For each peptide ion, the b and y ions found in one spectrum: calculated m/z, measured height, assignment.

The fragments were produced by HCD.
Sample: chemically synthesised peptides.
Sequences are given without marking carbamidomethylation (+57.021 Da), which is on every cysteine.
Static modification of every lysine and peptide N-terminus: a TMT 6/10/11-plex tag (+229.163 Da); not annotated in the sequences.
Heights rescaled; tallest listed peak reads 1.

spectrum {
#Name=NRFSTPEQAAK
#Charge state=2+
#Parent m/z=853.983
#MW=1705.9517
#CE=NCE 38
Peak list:
376.276 Th / 1.00 <y1>
872.504 Th / 0.78 <y6>
447.313 Th / 0.56 <y2>
646.409 Th / 0.44 <y4>
500.314 Th / 0.33 <b2>
518.350 Th / 0.33 <y3>
1061.558 Th / 0.33 <b7>
595.312 Th / 0.22 <b8^2+>
1207.652 Th / 0.22 <y9>
344.213 Th / 0.11 <b1>
734.415 Th / 0.11 <b4>
835.462 Th / 0.11 <b5>
973.552 Th / 0.11 <y7>
1060.584 Th / 0.11 <y8>
1260.653 Th / 0.11 <b9>
1331.691 Th / 0.11 <b10>
}

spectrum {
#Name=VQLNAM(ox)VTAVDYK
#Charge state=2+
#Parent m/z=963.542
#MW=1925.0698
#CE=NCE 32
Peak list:
539.339 Th / 1.00 <y2>
329.239 Th / 0.37 <b1>
457.297 Th / 0.36 <b2>
376.276 Th / 0.24 <y1>
654.366 Th / 0.22 <y3>
570.381 Th / 0.21 <b3>
684.424 Th / 0.20 <b4>
755.461 Th / 0.17 <b5>
925.519 Th / 0.16 <y6>
824.472 Th / 0.12 <y5>
753.434 Th / 0.09 <y4>
1024.588 Th / 0.07 <y7>
902.497 Th / 0.06 <b6>
1001.565 Th / 0.05 <b7>
1387.745 Th / 0.05 <b11>
1102.613 Th / 0.02 <b8>
1171.623 Th / 0.02 <y8>
1173.650 Th / 0.02 <b9>
1242.660 Th / 0.02 <y9>
1272.718 Th / 0.02 <b10>
1356.703 Th / 0.02 <y10>
}

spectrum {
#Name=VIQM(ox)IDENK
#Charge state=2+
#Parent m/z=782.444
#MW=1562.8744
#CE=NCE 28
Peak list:
329.239 Th / 1.00 <b1>
619.361 Th / 0.91 <y3>
442.323 Th / 0.73 <b2>
570.381 Th / 0.46 <b3>
490.319 Th / 0.41 <y2>
376.276 Th / 0.37 <y1>
734.388 Th / 0.37 <y4>
945.528 Th / 0.33 <b6>
847.472 Th / 0.21 <y5>
1235.650 Th / 0.21 <y8>
1122.566 Th / 0.14 <y7>
717.417 Th / 0.13 <b4>
830.501 Th / 0.12 <b5>
994.508 Th / 0.12 <y6>
1074.570 Th / 0.10 <b7>
618.329 Th / 0.03 <y8^2+>
}

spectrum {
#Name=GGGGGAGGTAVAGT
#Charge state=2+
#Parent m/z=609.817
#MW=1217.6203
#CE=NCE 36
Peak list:
872.442 Th / 1.00 <b10>
586.315 Th / 0.53 <b6>
801.405 Th / 0.42 <b9>
700.358 Th / 0.34 <b8>
971.511 Th / 0.23 <b11>
643.336 Th / 0.22 <b7>
515.278 Th / 0.20 <b5>
120.066 Th / 0.08 <y1>
1042.548 Th / 0.08 <b12>
177.087 Th / 0.06 <y2>
458.256 Th / 0.06 <b4>
248.124 Th / 0.02 <y3>
}

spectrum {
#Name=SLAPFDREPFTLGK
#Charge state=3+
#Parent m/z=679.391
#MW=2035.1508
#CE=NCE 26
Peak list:
588.851 Th / 1.00 <y8^2+>
860.472 Th / 0.56 <b6>
573.311 Th / 0.43 <b8^2+>
768.425 Th / 0.31 <y11^2+>
501.323 Th / 0.28 <b3>
376.276 Th / 0.24 <y1>
891.550 Th / 0.23 <y6>
508.790 Th / 0.22 <b7^2+>
433.297 Th / 0.19 <y2>
803.943 Th / 0.19 <y12^2+>
647.429 Th / 0.14 <y4>
430.286 Th / 0.12 <b2>
546.381 Th / 0.12 <y3>
446.279 Th / 0.10 <y6^2+>
1020.593 Th / 0.09 <y7>
695.372 Th / 0.08 <b10^2+>
317.202 Th / 0.07 <b1>
745.896 Th / 0.07 <b11^2+>
802.438 Th / 0.07 <b12^2+>
646.364 Th / 0.04 <y9^2+>
}

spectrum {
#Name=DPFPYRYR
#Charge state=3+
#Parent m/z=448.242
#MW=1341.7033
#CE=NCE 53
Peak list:
345.197 Th / 1.00 <b1>
175.119 Th / 0.30 <y1>
338.182 Th / 0.13 <y2>
442.250 Th / 0.12 <b2>
377.703 Th / 0.04 <y5^2+>
589.318 Th / 0.02 <b3>
}

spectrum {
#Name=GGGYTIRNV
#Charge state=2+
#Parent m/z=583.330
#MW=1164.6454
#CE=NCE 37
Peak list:
665.346 Th / 1.00 <b5>
467.769 Th / 0.88 <b7^2+>
564.298 Th / 0.49 <b4>
778.430 Th / 0.36 <b6>
524.790 Th / 0.30 <b8^2+>
232.129 Th / 0.15 <y2>
879.468 Th / 0.13 <y8>
287.192 Th / 0.10 <b1>
401.235 Th / 0.10 <b3>
388.230 Th / 0.08 <y3>
501.314 Th / 0.07 <y4>
344.213 Th / 0.06 <b2>
602.362 Th / 0.06 <y5>
822.447 Th / 0.05 <y7>
}

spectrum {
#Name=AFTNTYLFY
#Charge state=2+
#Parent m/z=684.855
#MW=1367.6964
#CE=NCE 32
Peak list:
927.477 Th / 1.00 <b6>
764.414 Th / 0.78 <b5>
1040.561 Th / 0.62 <b7>
329.150 Th / 0.26 <y2>
663.366 Th / 0.17 <b4>
182.081 Th / 0.11 <y1>
448.276 Th / 0.05 <b2>
549.323 Th / 0.04 <b3>
1187.630 Th / 0.03 <b8>
301.207 Th / 0.02 <b1>
}